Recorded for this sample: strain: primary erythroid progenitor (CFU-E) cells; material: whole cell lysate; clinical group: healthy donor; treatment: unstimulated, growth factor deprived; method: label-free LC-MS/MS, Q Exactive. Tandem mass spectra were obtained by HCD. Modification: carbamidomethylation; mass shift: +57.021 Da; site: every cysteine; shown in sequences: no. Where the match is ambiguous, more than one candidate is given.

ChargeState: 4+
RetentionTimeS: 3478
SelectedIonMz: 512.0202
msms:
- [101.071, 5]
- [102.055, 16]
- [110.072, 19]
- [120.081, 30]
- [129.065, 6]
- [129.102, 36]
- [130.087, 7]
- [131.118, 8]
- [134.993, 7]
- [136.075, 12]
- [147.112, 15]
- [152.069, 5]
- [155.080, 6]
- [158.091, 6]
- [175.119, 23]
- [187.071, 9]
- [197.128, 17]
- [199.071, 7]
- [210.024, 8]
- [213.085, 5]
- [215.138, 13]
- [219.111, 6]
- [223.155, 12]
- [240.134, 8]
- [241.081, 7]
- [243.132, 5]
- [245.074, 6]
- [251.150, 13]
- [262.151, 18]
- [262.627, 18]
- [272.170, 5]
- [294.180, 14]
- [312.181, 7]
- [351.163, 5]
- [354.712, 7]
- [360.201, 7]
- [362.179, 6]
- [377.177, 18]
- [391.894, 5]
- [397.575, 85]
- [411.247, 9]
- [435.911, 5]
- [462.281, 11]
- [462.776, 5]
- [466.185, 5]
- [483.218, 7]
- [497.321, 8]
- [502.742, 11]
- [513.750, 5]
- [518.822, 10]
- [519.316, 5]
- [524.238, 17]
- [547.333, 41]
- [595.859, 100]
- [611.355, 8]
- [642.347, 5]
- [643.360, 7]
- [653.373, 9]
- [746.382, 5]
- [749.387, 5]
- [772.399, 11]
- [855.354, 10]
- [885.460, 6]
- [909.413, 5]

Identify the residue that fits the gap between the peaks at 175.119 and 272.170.
The separation is 97.051, consistent with proline (P) at residue mass 97.053.

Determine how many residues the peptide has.
Number of residues: 19.

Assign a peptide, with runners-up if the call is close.
(pyro)-QKENAGEDPGLARQAPKPR (0.99)

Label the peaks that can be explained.
101.071 → immonium Q
102.055 → immonium E
129.065 → int AG
155.080 → int PG
158.091 → y(1)-NH3
175.119 → y(1)
187.071 → int GE
213.085 → int DP
240.134 → b(2)
272.170 → y(2)
351.163 → b(3)-H2O
397.575 → y(11)+++
462.281 → y(8)++
483.218 → b(4)
497.321 → y(4)
518.822 → y(9)++
547.333 → y(10)++
595.859 → y(11)++
653.373 → y(12)++
855.354 → b(8)

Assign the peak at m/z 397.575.
At m/z 397.575 the ion is y(11)+++, which denotes the last 11 residues (PGLARQAPKPR), charge 3+.